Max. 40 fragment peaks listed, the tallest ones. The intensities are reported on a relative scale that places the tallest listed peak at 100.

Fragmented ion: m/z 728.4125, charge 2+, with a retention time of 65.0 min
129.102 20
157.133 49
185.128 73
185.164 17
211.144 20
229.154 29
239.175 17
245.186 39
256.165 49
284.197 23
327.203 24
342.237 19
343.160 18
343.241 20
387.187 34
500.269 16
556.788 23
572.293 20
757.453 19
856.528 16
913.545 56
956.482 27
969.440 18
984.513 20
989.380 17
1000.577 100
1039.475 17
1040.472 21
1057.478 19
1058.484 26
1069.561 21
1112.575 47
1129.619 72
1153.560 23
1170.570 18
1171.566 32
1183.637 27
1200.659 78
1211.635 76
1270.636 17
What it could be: {"AAIAESGVERQVLL": "confident"}
Modified residues: none
Elemental formula: C63H110N18O21
Calculated monoisotopic mass: 1454.8093 Da
Error: +0.8 ppm
Explained intensity: 60%
Backbone bonds with an ion: 9 of 13
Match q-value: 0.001
Protein match: Proteasome subunit beta type-6 (PSMB6, P28072)
Position in protein: 211-224
Fragment assignments:
129.102 20 ?
157.133 49 int. AI-CO
185.128 73 int. AI
185.164 17 ?
211.144 20 ?
229.154 29 ?
239.175 17 ?
245.186 39 y2
256.165 49 b3
284.197 23 ?
327.203 24 b4
342.237 19 ?
343.160 18 ?
343.241 20 ?
387.187 34 ?
500.269 16 ?
556.788 23 b11++
572.293 20 ?
757.453 19 y6
856.528 16 y7
913.545 56 y8
956.482 27 ?
969.440 18 ?
984.513 20 b10
989.380 17 ?
1000.577 100 y9
1039.475 17 ?
1040.472 21 ?
1057.478 19 ?
1058.484 26 ?
1069.561 21 ?
1112.575 47 b11
1129.619 72 y10
1153.560 23 ?
1170.570 18 ?
1171.566 32 ?
1183.637 27 y11-NH3
1200.659 78 y11
1211.635 76 b12
1270.636 17 ?

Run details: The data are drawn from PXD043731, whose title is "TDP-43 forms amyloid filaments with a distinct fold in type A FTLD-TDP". The sample derives from Homo sapiens. Digestion of the proteins employed chymotrypsin. Fragment spectra were generated by HCD and measured on Orbitrap Eclipse.